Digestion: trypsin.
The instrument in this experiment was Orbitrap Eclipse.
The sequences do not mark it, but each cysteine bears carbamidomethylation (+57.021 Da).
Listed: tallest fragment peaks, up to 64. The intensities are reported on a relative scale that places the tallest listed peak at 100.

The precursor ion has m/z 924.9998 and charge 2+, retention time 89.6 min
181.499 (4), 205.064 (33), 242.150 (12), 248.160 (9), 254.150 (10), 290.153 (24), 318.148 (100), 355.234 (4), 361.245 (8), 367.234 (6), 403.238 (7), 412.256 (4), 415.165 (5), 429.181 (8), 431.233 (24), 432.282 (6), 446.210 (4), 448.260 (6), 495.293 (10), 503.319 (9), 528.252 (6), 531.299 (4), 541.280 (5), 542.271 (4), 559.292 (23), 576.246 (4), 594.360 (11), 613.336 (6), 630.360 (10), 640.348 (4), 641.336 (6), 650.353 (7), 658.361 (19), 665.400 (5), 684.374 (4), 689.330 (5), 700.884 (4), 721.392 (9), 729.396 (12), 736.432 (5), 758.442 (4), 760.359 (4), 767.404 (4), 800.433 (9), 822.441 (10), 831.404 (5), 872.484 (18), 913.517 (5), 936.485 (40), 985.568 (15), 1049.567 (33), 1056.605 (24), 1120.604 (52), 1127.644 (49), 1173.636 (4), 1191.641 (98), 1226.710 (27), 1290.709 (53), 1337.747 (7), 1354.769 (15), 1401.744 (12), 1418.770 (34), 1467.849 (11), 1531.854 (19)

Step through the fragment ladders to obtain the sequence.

A neutral mass of 1847.985 Da follows from the precursor at m/z 924.9998 with charge 2+.

Series: y; read from: C-terminus; start: water plus a proton (19.018):
y2 248.160: +229.142 = tentatively K + T, order unknown
y3 361.245: +113.085 = L/I
y4 432.282: +71.037 = A
y5 503.319: +71.037 = A
y6 650.353: +147.034 = M(+15.99)
y7 721.392: +71.039 = A
y8 822.441: +101.049 = T
y9 936.485: +114.044 = N
y10 1049.567: +113.082 = L/I
y11 1120.604: +71.037 = A
y12 1191.641: +71.037 = A
y13 1290.709: +99.068 = V
y14 1418.770: +128.061 = Q
y15 1531.854: +113.084 = L/I
From the last y ion up to MH+: 317.14 = tentatively M + W, order unknown

b ladder from the N-terminus, baseline proton = 1.007:
b2 205.064: +204.057 = tentatively G + M(+15.99), order unknown
b3 318.148: +113.084 = L/I
b4 431.233: +113.085 = L/I
b5 559.292: +128.059 = Q
b6 658.361: +99.069 = V
b7 729.396: +71.035 = A
b8 800.433: +71.037 = A
b9 913.517: +113.084 = L/I

Reading, N- to C-terminus: [204.057 Da]LLQVAALNTAM(ox)AAL[229.142 Da] (unresolved stretches are given as masses). L stands for leucine or isoleucine, which have the same mass.

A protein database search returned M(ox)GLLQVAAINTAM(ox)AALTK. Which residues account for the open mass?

- M(ox)G: calculated 204.057, observed 204.057
- TK: calculated 229.143, observed 229.142
The peptide's calculated mass is 1847.985 Da.

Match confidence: confident, 99%
Peaks accounted for: 205.064 b2 | 242.150 int. LQ | 248.160 y2 | 254.150 b3-CH4SO | 290.153 a3 | 318.148 b3 | 355.234 int. LLQ | 361.245 y3 | 367.234 b4-CH4SO | 403.238 a4 | 412.256 int. GLLQ | 431.233 b4 | 432.282 y4 | 495.293 b5-CH4SO | 503.319 y5 | 531.299 a5 | 541.280 b5-H2O | 559.292 b5 | 594.360 b6-CH4SO | 640.348 b6-H2O | 641.336 b6-NH3 | 650.353 y6 | 658.361 b6 | 665.400 b7-CH4SO | 700.884 y14-H2O++ | 721.392 y7 | 729.396 b7 | 736.432 b8-CH4SO | 758.442 y8-CH4SO | 800.433 b8 | 822.441 y8 | 872.484 y9-CH4SO | 913.517 b9 | 936.485 y9 | 985.568 y10-CH4SO | 1049.567 y10 | 1056.605 y11-CH4SO | 1120.604 y11 | 1127.644 y12-CH4SO | 1173.636 y12-H2O | 1191.641 y12 | 1226.710 y13-CH4SO | 1290.709 y13 | 1354.769 y14-CH4SO | 1401.744 y14-NH3 | 1418.770 y14 | 1467.849 y15-CH4SO | 1531.854 y15